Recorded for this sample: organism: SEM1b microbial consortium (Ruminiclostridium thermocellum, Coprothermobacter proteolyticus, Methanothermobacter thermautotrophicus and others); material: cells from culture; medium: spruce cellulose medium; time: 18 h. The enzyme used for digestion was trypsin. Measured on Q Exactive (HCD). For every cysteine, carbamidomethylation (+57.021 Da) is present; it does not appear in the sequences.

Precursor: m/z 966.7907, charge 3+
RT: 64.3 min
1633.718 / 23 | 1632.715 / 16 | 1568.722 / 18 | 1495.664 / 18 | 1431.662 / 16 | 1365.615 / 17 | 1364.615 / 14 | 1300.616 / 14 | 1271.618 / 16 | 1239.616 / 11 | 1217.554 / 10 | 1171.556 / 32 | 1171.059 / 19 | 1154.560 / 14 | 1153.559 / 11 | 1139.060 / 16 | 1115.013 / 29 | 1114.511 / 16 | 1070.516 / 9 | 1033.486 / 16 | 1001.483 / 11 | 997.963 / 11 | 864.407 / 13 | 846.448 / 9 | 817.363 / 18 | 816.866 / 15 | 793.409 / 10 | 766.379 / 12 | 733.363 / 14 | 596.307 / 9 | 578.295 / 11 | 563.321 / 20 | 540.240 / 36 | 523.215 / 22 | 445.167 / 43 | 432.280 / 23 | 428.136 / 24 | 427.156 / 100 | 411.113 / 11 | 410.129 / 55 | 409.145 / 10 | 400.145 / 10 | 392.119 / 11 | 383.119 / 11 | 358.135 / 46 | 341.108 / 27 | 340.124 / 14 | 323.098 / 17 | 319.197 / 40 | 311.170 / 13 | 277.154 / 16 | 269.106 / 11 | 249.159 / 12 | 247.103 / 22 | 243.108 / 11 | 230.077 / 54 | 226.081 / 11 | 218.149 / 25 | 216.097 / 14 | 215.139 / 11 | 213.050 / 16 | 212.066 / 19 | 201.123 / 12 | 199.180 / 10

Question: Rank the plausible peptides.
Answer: DNQSIIYATFLHMFM(+15.99)YNTEMLTAK - confident, 99%

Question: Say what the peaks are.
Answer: 201.123 [y2-NH3], 212.066 [b2-H2O], 213.050 [b2-NH3], 215.139 [internal LT], 216.097 [internal QS], 218.149 [y2], 230.077 [b2], 243.108 [internal NQ], 249.159 [internal IY-CO], 269.106 [internal HM], 277.154 [internal IY], 319.197 [y3], 340.124 [b3-H2O], 341.108 [b3-NH3], 358.135 [b3], 427.156 [b4-H2O], 428.136 [b4-NH3], 432.280 [y4], 445.167 [b4], 540.240 [b5-H2O], 563.321 [y5], 793.409 [y7], 816.866 [y13 2+], 817.363 [b7-NH3], 864.407 [y14-H2O 2+], 1070.516 [y9], 1114.511 [y18 2+], 1115.013 [y18 2+ iso1], 1139.060 [y19-CH4SO 2+], 1153.559 [b10], 1154.560 [b10 iso1], 1171.059 [y19 2+], 1171.556 [y19 2+ iso1], 1217.554 [y10], 1300.616 [y11-CH4SO], 1364.615 [y11], 1365.615 [y11 iso1], 1431.662 [y12-CH4SO], 1495.664 [y12], 1568.722 [y13-CH4SO], 1632.715 [y13], 1633.718 [y13 iso1]